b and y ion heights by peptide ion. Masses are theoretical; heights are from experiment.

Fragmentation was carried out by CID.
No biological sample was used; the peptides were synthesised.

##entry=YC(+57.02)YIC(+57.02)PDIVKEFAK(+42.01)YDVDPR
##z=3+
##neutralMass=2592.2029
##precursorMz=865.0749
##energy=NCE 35
272.172   300 y2
324.101   110 b2
387.199   20 y3
486.267   40 y4
487.165   120 b3
600.249   60 b4
601.294   60 y5
705.357   20 y11²⁺
754.891   30 y12²⁺
760.279   80 b5
764.357   120 y6
794.862   20 b12²⁺
811.433   50 y13²⁺
830.381   30 b13²⁺
857.332   10 b6
915.434   120 b14²⁺
917.473   340 y15²⁺
934.463   60 y7
972.359   10 b7
997.488   670 y16²⁺
1005.500   60 y8
1054.030   430 y17²⁺
1085.443   30 b8
1104.013   150 b17²⁺
1135.562   1000 y18²⁺
1152.568   40 y9
1161.526   990 b18²⁺
1184.511   50 b9
1215.577   20 y19²⁺
1281.611   20 y10
1409.706   10 y11
1441.649   10 b11
1508.774   10 y12
1588.717   10 b12
1659.755   20 b13
1829.860   20 b14
$$$$

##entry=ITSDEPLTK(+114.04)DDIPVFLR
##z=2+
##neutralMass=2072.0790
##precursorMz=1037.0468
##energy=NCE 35
417.198   20 b4
435.271   80 y3
534.340   20 y4
546.241   40 b5
631.393   1000 y5
643.293   20 b6
659.362   40 y10²⁺
744.477   300 y6
756.377   50 b7
764.430   300 y12²⁺
819.915   120 b14²⁺
828.951   60 y13²⁺
857.425   40 b8
859.504   170 y7
886.465   40 y14²⁺
929.981   80 y15²⁺
974.531   280 y8
980.505   160 y16²⁺
1099.563   80 b9
1214.590   50 b10
1216.668   200 y9
1317.716   200 y10
1329.617   100 b11
1430.800   30 y11
1442.701   310 b12
1527.853   270 y12
1638.822   40 b14
1656.896   10 y13
1785.891   20 b15
1898.975   30 b16
$$$$

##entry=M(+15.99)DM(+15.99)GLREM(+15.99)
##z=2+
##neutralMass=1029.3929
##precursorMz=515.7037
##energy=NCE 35
166.053   72 y1
263.070   159 b2
295.096   116 y2
384.673   101 y6²⁺
410.105   232 b3
433.181   145 b7²⁺
442.186   29 y7²⁺
451.197   1000 y3
467.126   58 b4
564.281   116 y4
580.211   275 b5
621.302   536 y5
736.312   275 b6
768.338   348 y6
865.354   159 b7
883.365   87 y7
$$$$

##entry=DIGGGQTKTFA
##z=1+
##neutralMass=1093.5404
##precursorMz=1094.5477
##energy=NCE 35
400.183   10 b5
466.266   70 y4
528.241   80 b6
567.314   140 y5
629.289   240 b7
695.372   20 y6
752.394   50 y7
757.384   230 b8
809.415   60 y8
858.432   850 b9
866.437   370 y9
979.521   560 y10
1005.500   1000 b10
$$$$

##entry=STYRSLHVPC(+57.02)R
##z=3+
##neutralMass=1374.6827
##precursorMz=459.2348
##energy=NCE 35
175.119   20 y1
216.605   40 y3²⁺
266.139   20 y4²⁺
335.150   80 y2
391.211   30 y6²⁺
423.217   1000 b7²⁺
432.202   910 y3
434.727   50 y7²⁺
472.751   370 b8²⁺
512.777   10 y8²⁺
531.271   220 y4
594.309   140 y9²⁺
595.283   20 b5
601.293   20 b10²⁺
644.833   20 y10²⁺
668.330   30 y5
708.367   110 b6
845.426   90 b7
944.495   10 b8
$$$$

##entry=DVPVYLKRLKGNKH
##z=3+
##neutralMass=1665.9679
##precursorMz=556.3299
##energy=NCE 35
215.103   34 b2
426.762   11 y7²⁺
455.236   23 y4
486.287   23 b8²⁺
490.809   23 y8²⁺
542.829   69 b9²⁺
547.351   92 y9²⁺
606.877   34 b10²⁺
628.883   80 y10²⁺
635.388   34 b11²⁺
678.417   46 y11²⁺
692.409   11 b12²⁺
726.944   793 y12²⁺
756.456   1000 b13²⁺
$$$$